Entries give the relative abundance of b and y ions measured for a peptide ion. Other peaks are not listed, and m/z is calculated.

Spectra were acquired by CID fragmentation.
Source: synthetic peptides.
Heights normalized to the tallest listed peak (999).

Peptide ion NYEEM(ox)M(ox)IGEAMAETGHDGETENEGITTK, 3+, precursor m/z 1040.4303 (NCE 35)
349.208:26 (y3)
407.156:110 (b3)
462.292:20 (y4)
519.314:74 (y5)
536.199:17 (b4)
561.270:10 (y10^2+)
647.294:15 (y12^2+)
648.356:157 (y6)
683.234:44 (b5)
715.823:93 (y13^2+)
744.334:145 (y14^2+)
762.399:52 (y7)
830.270:114 (b6)
859.379:81 (y16^2+)
891.442:103 (y8)
894.898:318 (y17^2+)
943.354:444 (b7)
960.418:240 (y18^2+)
971.369:75 (b17^2+)
992.490:182 (y9)
995.937:485 (y19^2+)
999.879:168 (b18^2+)
1000.375:143 (b8)
1060.458:182 (y20^2+)
1064.401:11 (b19^2+)
1121.532:33 (y10)
1129.418:67 (b9)
1145.511:347 (y22^2+)
1178.554:158 (y11)
1179.446:104 (b21^2+)
1219.028:286 (y23^2+)
1293.580:243 (y12)
1300.989:12 (b23^2+)
1331.495:70 (b11)
1357.067:999 (y25^2+)
1386.041:78 (b25^2+)
1402.532:13 (b12)
1421.589:668 (y26^2+)
1487.089:13 (b27^2+)
1531.575:27 (b13)
1588.708:10 (y15)
1632.623:28 (b14)
1717.751:71 (y16)
1990.866:8 (y19)

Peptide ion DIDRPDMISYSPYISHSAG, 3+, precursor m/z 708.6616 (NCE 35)
229.118:26 (b2)
234.108:13 (y3)
286.145:34 (y6^2+)
299.153:46 (b5^2+)
344.145:24 (b3)
367.677:12 (y7^2+)
371.167:79 (y4)
416.203:316 (y8^2+)
422.187:61 (b7^2+)
458.199:142 (y5)
459.719:144 (y9^2+)
478.729:106 (b8^2+)
500.246:44 (b4)
522.245:175 (b9^2+)
541.251:82 (y10^2+)
571.283:110 (y6)
584.767:79 (y11^2+)
597.299:59 (b5)
603.777:198 (b10^2+)
641.309:145 (y12^2+)
647.293:999 (b11^2+)
712.326:8 (b6)
734.347:101 (y7)
764.343:15 (y14^2+)
777.351:142 (b13^2+)
812.869:50 (y15^2+)
831.400:688 (y8)
833.893:187 (b14^2+)
843.367:160 (b7)
877.409:166 (b15^2+)
890.920:11 (y16^2+)
918.432:274 (y9)
945.938:97 (b16^2+)
948.433:89 (y17^2+)
956.451:181 (b8)
989.454:181 (b17^2+)
1024.973:22 (b18^2+)
1043.483:116 (b9)
1081.495:85 (y10)
1168.527:61 (y11)
1206.546:89 (b10)
1293.578:99 (b11)

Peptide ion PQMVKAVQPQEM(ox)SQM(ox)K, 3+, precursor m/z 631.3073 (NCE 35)
226.119:142 (b2)
294.148:26 (y2)
328.183:3 (b6^2+)
328.641:4 (y5^2+)
357.159:65 (b3)
377.718:12 (b7^2+)
393.162:7 (y6^2+)
422.207:6 (y3)
441.747:88 (b8^2+)
456.228:131 (b4)
457.191:38 (y7^2+)
490.273:23 (b9^2+)
505.718:695 (y8^2+)
509.239:64 (y4)
554.303:73 (b10^2+)
569.747:41 (y9^2+)
584.323:35 (b5)
619.281:108 (y10^2+)
655.360:37 (b6)
656.274:87 (y5)
692.342:28 (b12^2+)
718.847:83 (y12^2+)
735.858:10 (b13^2+)
754.428:117 (b7)
768.381:218 (y13^2+)
785.317:172 (y6)
799.887:17 (b14^2+)
833.902:999 (y14^2+)
873.405:40 (b15^2+)
882.487:444 (b8)
897.931:137 (y15^2+)
913.375:36 (y7)
979.539:3 (b9)
1010.428:533 (y8)
1107.598:1 (b10)
1138.487:16 (y9)
1237.555:5 (y10)
1308.592:9 (y11)
1383.676:1 (b12)
1436.687:1 (y12)

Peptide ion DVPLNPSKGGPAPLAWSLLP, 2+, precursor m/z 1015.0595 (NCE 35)
312.155:7 (b3)
342.239:6 (y3)
425.239:4 (b4)
429.271:5 (y4)
483.256:6 (b10^2+)
539.282:73 (b5)
615.350:8 (y5)
636.335:11 (b6)
686.387:5 (y6)
697.396:5 (y14^2+)
723.367:20 (b7)
745.922:16 (y15^2+)
799.471:142 (y7)
800.928:6 (b16^2+)
802.943:60 (y16^2+)
844.444:84 (b17^2+)
896.524:140 (y8)
900.986:121 (b18^2+)
908.012:999 (y18^2+)
908.484:999 (b9)
957.528:328 (b19^2+)
957.546:328 (y19^2+)
965.505:83 (b10)
967.561:28 (y9)
1062.558:9 (b11)
1064.614:41 (y10)
1121.635:4 (y11)
1133.595:83 (b12)
1178.657:37 (y12)
1230.648:123 (b13)
1306.752:30 (y13)
1393.784:40 (y14)
1490.837:141 (y15)
1600.848:6 (b16)
1604.880:33 (y16)
1687.880:7 (b17)
1717.964:4 (y17)

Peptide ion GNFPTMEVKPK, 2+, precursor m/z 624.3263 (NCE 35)
244.166:109 (y2)
319.140:109 (b3)
366.210:7 (y6^2+)
372.261:101 (y3)
416.193:15 (b4)
416.733:15 (y7^2+)
465.260:579 (y8^2+)
471.329:113 (y4)
502.747:23 (b9^2+)
517.241:20 (b5)
538.794:641 (y9^2+)
551.273:25 (b10^2+)
600.372:103 (y5)
648.281:19 (b6)
731.412:92 (y6)
777.324:52 (b7)
832.460:123 (y7)
876.392:89 (b8)
929.512:999 (y8)
1004.487:46 (b9)
1076.581:40 (y9)
1101.540:22 (b10)